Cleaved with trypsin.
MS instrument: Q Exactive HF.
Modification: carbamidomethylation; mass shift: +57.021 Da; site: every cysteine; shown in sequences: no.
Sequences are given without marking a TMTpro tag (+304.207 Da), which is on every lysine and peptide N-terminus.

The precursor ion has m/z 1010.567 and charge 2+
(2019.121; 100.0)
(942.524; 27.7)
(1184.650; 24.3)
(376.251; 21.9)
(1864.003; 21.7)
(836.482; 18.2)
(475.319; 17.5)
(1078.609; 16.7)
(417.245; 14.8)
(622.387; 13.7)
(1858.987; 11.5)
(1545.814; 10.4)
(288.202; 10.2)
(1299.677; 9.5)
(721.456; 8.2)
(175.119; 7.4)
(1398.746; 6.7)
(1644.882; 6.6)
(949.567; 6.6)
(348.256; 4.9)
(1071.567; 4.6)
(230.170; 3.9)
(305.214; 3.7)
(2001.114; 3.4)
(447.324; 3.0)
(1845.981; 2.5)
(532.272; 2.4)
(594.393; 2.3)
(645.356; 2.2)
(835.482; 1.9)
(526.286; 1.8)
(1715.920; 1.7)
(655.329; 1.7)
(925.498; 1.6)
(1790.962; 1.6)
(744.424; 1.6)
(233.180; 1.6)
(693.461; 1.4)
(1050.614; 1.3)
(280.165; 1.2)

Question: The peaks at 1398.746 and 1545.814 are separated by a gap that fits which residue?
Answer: The distance between the peaks is 147.068, which fits the residue mass of phenylalanine (F), 147.068.

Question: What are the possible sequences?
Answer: AVFVDLEPTVIDEIR
Estimated probability: 99%

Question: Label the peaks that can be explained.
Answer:
175.12 y1
288.20 y2
417.25 y3
532.27 y4
645.36 y5
744.42 y6
942.52 y8
1071.57 y9
1184.65 y10
1299.68 y11
1398.75 y12
1545.81 y13
1644.88 y14
376.25 b1
475.32 b2
622.39 b3
721.46 b4
836.48 b5
949.57 b6
1078.61 b7
925.50 y8-NH3
348.26 a1
447.32 a2
594.39 a3
693.46 a4
1050.61 a7
526.29 PTVID internal
655.33 PTVIDE internal
305.21 whole tag

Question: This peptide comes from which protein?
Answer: Tubulin alpha-4A chain (Tuba4a, Q5XIF6), residues 65 to 79.

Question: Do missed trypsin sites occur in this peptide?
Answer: Zero.